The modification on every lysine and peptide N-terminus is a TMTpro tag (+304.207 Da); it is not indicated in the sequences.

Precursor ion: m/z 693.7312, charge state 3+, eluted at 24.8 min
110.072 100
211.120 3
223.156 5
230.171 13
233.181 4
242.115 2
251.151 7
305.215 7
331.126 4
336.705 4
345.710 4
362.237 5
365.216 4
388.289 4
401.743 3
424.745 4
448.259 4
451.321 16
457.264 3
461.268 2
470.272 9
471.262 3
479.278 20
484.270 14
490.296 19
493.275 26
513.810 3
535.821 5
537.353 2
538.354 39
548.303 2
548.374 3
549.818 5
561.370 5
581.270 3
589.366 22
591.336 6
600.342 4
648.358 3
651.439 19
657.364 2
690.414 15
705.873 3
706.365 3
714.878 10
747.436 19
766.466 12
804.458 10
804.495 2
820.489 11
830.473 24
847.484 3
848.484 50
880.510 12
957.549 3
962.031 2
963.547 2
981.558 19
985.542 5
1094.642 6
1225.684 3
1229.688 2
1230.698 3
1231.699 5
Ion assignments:
- 451.321: y1
- 538.354: y2
- 651.439: y3
- 766.466: y4
- 880.510: y5
- 981.558: y6
- 1094.642: y7
- 1231.699: y8
- 362.237: b1
- 490.296: b2
- 589.366: b3
- 690.414: b4
- 747.436: b5
- 848.484: b6
- 985.542: b7
- 493.275: b7++
- 549.818: b8++
- 600.342: b9++
- 657.364: b10++
- 714.878: b11++
- 963.547: y6-H2O
- 830.473: b6-H2O
- 484.270: b7-H2O++
- 591.336: b9-H2O++
- 648.358: b10-H2O++
- 705.873: b11-H2O++
- 706.365: b11-NH3++
- 561.370: a3
- 820.489: a6
- 957.549: a7
- 223.156: internal-HL-CO
- 251.151: internal-HL
- 331.126: internal-TND
- 110.072: imm H
- 305.215: cleaved tag
Shortlist:
- GQVTGTHLTNDISK | 99%
Elemental formula: C77[13C]14H153N21[15N]4O29
Calculated monoisotopic mass: 2078.1617 Da
Protein match: Sterol-4-alpha-carboxylate 3-dehydrogenase, decarboxylating (Nsdhl, Q9R1J0)
Organism: Mus musculus
Observed mass: 2078.172 Da
Order not shown by the fragments: none

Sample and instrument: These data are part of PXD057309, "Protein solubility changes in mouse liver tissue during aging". Biological source: Mus musculus. Sample conditions: run type: fraction series; material: liver; fraction: 40. Proteins were digested with trypsin. Instrument and fragmentation method: Orbitrap Exploris 480, HCD.